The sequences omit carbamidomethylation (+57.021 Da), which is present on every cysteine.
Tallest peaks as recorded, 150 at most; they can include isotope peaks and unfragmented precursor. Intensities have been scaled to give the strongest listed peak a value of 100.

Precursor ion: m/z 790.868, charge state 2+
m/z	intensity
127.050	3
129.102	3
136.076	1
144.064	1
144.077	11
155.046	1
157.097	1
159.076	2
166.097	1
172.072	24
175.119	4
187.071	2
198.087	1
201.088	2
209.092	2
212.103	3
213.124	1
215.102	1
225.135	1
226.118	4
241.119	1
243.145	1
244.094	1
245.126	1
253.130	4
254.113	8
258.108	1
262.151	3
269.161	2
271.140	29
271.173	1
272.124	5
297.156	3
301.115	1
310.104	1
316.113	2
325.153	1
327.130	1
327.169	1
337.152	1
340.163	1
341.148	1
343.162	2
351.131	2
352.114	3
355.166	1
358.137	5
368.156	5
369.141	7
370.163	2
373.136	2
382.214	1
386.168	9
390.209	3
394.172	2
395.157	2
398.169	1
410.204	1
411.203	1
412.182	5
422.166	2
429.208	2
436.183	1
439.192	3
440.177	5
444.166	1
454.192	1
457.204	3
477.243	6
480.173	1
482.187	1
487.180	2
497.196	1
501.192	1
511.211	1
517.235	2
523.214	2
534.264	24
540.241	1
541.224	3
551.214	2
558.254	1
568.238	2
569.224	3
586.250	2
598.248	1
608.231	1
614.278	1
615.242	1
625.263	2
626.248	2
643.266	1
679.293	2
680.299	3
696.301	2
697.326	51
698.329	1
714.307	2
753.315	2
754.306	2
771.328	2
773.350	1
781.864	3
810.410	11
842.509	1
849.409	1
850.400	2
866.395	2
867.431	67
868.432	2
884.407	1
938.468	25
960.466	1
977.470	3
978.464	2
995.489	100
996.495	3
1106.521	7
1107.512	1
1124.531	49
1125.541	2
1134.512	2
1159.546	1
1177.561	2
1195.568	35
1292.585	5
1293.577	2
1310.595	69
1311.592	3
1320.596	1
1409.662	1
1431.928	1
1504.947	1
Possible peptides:
1) NGVDAEGAGIYGSQSR: very strong, 99%
Elemental formula: C64H101N21O26
Calculated mass: 1579.7227 Da
Matched intensity: 86%
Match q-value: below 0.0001
Taxon: Pisum sativum
Order taken from the database: N1-G2
Peak assignments:
y1	175.12
y2	262.15
y3	390.21
y4	477.24
y5	534.26
y6	697.33
y7	810.41
y8	867.43
y9	938.47
y10	995.49
y11	1124.53
y12	1195.57
y13	1310.60
y14	1409.66
b2	172.07
b3	271.14
b4	386.17
b5	457.20
b6	586.25
b7	643.27
b8	714.31
b9	771.33
b10	884.41
y2-NH3	245.13
y5-NH3	517.24
y6-NH3	680.30
y8-NH3	850.40
y11-H2O	1106.52
y12-H2O	1177.56
y13-H2O	1292.59
b2-NH3	155.05
b3-H2O	253.13
b3-NH3	254.11
b4-H2O	368.16
b4-NH3	369.14
b5-H2O	439.19
b5-NH3	440.18
b6-H2O	568.24
b6-NH3	569.22
b7-H2O	625.26
b8-H2O	696.30
b9-H2O	753.32
b9-NH3	754.31
b10-H2O	866.40
a2	144.08
a3	243.15
a5	429.21
a6	558.25
parent-H2O²⁺	781.86
internal-GV-CO	129.10
internal-GV	157.10
internal-DA-CO	159.08
internal-DA	187.07
internal-AE	201.09
internal-VD	215.10
internal-AEG	258.11
internal-GVD	272.12
internal-DAE	316.11
internal-GVDA	343.16
internal-DAEG	373.14
internal-YGSQ	436.18
immonium Y	136.08
y6 M+1	698.33
y8 M+1	868.43
y10 M+1	996.50
y11 M+1	1125.54
y13-H2O M+1	1293.58
y13 M+1	1311.59

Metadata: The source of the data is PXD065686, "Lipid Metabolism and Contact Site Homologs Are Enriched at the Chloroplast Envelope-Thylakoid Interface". The material is from Lathyrus oleraceus. The sample: material: chloroplast membrane fraction; extract: sucrose gradient membrane fraction, in-gel tryptic digest. Proteins were subjected to digestion with trypsin. Acquired on Orbitrap Eclipse.